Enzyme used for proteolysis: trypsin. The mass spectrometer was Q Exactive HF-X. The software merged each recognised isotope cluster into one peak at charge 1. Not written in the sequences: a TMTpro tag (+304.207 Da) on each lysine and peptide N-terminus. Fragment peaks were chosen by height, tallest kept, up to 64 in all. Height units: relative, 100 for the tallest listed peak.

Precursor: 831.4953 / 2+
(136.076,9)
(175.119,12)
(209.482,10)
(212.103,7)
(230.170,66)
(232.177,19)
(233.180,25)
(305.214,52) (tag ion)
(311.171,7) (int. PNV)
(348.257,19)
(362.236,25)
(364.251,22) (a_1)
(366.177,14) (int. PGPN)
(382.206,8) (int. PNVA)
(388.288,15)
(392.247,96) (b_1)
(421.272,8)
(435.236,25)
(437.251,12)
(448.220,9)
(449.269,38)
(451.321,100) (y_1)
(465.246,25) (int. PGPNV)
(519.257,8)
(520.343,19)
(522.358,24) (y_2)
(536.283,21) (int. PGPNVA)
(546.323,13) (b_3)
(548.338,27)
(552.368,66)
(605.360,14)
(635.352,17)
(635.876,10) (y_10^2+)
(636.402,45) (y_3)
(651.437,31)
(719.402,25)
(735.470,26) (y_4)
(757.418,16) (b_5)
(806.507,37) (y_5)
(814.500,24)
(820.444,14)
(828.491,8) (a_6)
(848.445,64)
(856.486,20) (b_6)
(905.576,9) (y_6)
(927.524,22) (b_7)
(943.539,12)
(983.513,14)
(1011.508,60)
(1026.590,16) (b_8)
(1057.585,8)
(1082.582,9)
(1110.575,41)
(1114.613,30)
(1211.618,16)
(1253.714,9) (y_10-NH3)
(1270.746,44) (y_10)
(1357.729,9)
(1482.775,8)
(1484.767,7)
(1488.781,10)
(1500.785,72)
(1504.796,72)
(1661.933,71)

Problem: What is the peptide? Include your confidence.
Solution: SPGPNVAVNAK (prob. 99%)

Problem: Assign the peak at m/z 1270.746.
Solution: m/z 1270.746 represents y_10, namely the last 10 residues (PGPNVAVNAK), charge 1+.